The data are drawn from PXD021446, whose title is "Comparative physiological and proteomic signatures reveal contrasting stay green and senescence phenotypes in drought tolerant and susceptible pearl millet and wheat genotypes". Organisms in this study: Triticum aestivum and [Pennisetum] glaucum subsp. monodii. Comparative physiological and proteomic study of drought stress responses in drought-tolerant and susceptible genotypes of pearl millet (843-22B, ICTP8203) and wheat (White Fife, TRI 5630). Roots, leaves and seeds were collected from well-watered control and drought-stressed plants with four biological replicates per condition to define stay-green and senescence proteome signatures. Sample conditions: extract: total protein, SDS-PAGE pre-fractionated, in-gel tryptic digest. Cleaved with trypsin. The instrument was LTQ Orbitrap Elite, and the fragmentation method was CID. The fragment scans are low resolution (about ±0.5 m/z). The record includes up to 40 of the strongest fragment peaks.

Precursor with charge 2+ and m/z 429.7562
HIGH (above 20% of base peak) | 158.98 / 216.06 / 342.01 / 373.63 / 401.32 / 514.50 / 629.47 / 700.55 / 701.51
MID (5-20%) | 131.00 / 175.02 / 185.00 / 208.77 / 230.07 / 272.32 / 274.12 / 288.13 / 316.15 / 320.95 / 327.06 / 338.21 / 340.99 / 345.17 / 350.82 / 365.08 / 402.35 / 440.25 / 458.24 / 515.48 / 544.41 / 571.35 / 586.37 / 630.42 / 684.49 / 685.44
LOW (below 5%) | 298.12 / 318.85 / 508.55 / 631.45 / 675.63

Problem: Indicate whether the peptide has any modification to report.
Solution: Negative.

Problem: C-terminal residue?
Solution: Arginine, R.

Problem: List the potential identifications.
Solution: SAADLILR
How sure: high, 99%

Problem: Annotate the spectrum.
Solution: 175.02 (y1) | 288.13 (y2) | 401.32 (y3) | 514.50 (y4) | 629.47 (y5) | 700.55 (y6) | 350.82 (y6++) | 158.98 (b2) | 230.07 (b3) | 345.17 (b4) | 458.24 (b5) | 571.35 (b6) | 684.49 (b7) | 327.06 (b4-H2O) | 440.25 (b5-H2O) | 131.00 (a2) | 402.35 (y3 13C) | 515.48 (y4 13C) | 630.42 (y5 13C) | 701.51 (y6 13C)